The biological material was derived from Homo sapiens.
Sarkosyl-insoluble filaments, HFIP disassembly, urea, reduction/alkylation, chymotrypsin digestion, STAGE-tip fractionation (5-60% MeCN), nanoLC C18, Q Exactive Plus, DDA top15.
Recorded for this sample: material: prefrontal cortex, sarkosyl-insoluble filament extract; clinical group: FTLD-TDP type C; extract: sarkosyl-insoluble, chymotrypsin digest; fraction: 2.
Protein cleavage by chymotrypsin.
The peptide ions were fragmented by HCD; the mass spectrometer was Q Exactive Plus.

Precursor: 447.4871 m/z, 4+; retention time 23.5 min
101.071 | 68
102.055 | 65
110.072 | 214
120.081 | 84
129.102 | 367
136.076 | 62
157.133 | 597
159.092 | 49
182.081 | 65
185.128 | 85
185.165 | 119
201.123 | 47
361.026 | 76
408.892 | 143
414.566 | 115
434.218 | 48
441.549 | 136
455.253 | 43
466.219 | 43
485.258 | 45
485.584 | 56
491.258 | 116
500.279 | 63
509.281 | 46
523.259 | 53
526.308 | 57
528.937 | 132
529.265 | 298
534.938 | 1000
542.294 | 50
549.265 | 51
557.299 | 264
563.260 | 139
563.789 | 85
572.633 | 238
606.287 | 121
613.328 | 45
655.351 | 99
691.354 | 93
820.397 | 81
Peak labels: immonium Q = 101.071, immonium E = 102.055, a2 = 157.133, b2 = 185.128, b10^3 = 408.892, y3 = 434.218, y7-NH3^2 = 466.219, internal-QRLQ = 526.308, y12^3 = 534.938, y4 = 563.260, y13^3 = 572.633, y5 = 691.354, y6 = 820.397
Sequence: AIQRLQEQEKERQM 90%
Mods: none | Chemical formula: C73H127N25O25S | Calculated monoisotopic mass: 1785.9156 Da | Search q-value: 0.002 | Protein: Hepatocyte growth factor-regulated tyrosine kinase substrate (HGS, O14964) | Observed mass: 1785.919 Da